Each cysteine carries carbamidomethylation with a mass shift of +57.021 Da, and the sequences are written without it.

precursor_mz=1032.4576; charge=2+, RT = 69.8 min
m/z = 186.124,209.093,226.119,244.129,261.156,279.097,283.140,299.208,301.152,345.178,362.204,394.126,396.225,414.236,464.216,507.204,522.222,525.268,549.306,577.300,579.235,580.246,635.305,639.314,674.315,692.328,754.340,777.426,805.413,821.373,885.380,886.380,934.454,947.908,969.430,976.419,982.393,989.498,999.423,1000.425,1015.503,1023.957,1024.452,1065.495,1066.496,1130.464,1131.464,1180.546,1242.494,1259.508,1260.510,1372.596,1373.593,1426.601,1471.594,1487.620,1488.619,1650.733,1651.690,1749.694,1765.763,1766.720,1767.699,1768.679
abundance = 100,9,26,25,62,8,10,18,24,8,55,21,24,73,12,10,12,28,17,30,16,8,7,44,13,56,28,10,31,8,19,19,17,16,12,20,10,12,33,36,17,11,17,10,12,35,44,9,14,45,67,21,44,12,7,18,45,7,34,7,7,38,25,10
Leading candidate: IGKDYDIEMNMDNYTNK
How sure: 99%
Also possible: none in contention
Modifications: none; Elemental formula: C87H134N22O32S2; Share of listed intensity explained: 70%; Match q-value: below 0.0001; Order taken from the database: I1-K3, N16-K17
What each peak is: 186.124 is internal-GK; 244.129 is y2-NH3; 261.156 is y2; 279.097 is internal-DY; 299.208 is b3; 301.152 is internal-GKD; 345.178 is y3-NH3; 362.204 is y3; 394.126 is internal-DYD; 396.225 is b4-H2O; 414.236 is b4; 464.216 is internal-GKDY; 522.222 is internal-KDYD; 525.268 is y4; 549.306 is a5; 577.300 is b5; 639.314 is y5; 674.315 is b6-H2O; 692.328 is b6; 754.340 is y6; 805.413 is b7; 885.380 is y7; 886.380 is y7 isotope; 934.454 is b8; 982.393 is y8-NH3; 999.423 is y8; 1000.425 is y8 isotope; 1065.495 is b9; 1066.496 is b9 isotope; 1130.464 is y9; 1131.464 is y9 isotope; 1259.508 is y10; 1260.510 is y10 isotope; 1372.596 is y11; 1487.620 is y12

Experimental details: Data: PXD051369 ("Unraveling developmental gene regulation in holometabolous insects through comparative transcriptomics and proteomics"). Sample: Bombyx mori. The sample: material: whole animal; time: pupa, day 3 post-pupation; stage: pupa. Cleavage enzyme: trypsin. The spectra come from Orbitrap Exploris 480, and fragmentation was by HCD.